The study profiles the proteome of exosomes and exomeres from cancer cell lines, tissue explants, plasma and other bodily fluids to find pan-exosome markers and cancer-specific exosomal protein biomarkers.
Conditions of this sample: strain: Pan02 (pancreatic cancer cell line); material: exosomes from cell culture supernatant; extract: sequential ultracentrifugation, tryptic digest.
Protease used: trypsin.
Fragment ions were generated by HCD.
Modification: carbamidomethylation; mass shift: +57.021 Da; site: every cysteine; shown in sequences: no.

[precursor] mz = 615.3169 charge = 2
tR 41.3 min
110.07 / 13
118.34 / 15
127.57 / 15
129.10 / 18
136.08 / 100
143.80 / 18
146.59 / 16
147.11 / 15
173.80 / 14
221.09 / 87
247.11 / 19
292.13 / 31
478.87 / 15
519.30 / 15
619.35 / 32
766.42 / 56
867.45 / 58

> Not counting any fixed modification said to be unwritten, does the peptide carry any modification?
No, none.

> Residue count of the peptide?
The peptide is 11 residues long.

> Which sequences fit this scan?
YGAATFTRSQK
Estimated probability: 99%

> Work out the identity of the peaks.
136.08 [Imm-Y] | 221.09 [b2] | 766.42 [y6] | 619.35 [y5] | 292.13 [b3] | 129.10 [y1-H2O] | 147.11 [y1]

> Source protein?
Pregnancy zone protein (Pzp, Q61838, Mus musculus), residues 1282 to 1292.

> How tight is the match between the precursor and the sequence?
The calculated m/z is 615.3173, so the error is -0.6 ppm.

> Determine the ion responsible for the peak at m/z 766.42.
Ion y6 is the peak at m/z 766.42: the last 6 residues (FTRSQK), charge 1+.